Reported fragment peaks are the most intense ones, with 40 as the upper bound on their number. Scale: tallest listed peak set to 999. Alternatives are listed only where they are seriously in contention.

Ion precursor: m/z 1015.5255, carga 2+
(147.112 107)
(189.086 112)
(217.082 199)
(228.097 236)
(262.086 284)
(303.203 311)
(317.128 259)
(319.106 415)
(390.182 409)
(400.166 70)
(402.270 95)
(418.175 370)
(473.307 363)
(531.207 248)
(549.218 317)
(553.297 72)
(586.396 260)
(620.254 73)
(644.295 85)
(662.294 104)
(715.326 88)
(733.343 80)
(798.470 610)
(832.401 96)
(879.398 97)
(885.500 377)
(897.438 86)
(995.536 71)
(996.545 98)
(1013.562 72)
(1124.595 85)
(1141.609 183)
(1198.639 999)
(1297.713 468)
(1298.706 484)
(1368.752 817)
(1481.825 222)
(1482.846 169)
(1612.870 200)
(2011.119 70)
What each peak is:
ion	m/z
y1 +K	147.112
y3 +GV	303.203
y4 +V	402.270
y5 +A	473.307
y6 +I	586.396
y8 +PD	798.470
y9 +S	885.500
y10 +Q	1013.562
y11 +Q	1141.609
y12 +G	1198.639
y13 +V	1297.713
y14 +A	1368.752
y15 +I	1481.825
y16 +M	1612.870
b2 +TC[Carbamidomethyl]	262.086
b3 +G	319.106
b4 +V	418.175
b5 +M	549.218
b6 +I	662.294
b7 +A	733.343
b8 +V	832.401
y10-NH3	996.545
y11-NH3	1124.595
b4-H2O	400.166
b5-H2O	531.207
b6-H2O	644.295
b7-H2O	715.326
a4	390.182
int. C[Carbamidomethyl]GV	317.128
int. PDIAVG	553.297
y13 isotope	1298.706
Interpretation: TC[Carbamidomethyl]GVMIAVGQQSPDIAVGVK (confidence 99%)
Modifications: carbamidomethylation on C2
Calculated mass: 2029.0336 Da
Error: +1.4 ppm
Backbone bonds with an ion: 16 of 19

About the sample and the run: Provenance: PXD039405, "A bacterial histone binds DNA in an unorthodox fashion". Experimental condition: organism: Bdellovibrio bacteriovorus; material: cells; extract: whole cell extract; method: Q Exactive, HCD, 120 min gradient. Protein digestion was performed with trypsin. Fragmentation technique: HCD.